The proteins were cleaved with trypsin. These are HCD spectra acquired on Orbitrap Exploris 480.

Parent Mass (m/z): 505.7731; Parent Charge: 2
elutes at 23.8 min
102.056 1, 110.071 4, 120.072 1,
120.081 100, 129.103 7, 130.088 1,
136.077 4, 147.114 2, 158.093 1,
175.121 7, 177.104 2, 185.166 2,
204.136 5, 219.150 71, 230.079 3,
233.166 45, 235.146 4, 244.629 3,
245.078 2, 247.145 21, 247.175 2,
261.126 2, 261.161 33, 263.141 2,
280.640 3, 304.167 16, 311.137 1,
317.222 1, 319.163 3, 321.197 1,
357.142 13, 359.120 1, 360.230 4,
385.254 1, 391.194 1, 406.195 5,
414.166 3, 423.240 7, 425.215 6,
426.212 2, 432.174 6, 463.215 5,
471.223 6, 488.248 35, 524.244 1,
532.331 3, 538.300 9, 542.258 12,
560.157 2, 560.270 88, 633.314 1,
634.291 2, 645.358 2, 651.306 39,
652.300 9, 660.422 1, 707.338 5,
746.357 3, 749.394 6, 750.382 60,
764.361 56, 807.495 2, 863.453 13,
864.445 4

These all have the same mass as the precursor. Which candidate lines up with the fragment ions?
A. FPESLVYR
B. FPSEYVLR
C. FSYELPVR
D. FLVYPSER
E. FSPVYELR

Select D (FLVYPSER).

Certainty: confident, 99%
Marked peaks: 102.056 Imm-E; 120.081 Imm-F; 136.077 Imm-Y; 158.093 y1-NH3; 175.121 y1; 233.166 a2; 235.146 internal VY-CO; 244.629 y4 2+; 261.126 internal YP; 261.161 b2; 263.141 internal VY; 304.167 y2; 360.230 b3; 391.194 y3; 423.240 y7-H2O 2+; 471.223 y4-NH3; 488.248 y4; 633.314 y5-H2O; 634.291 y5-NH3; 651.306 y5; 750.382 y6; 863.453 y7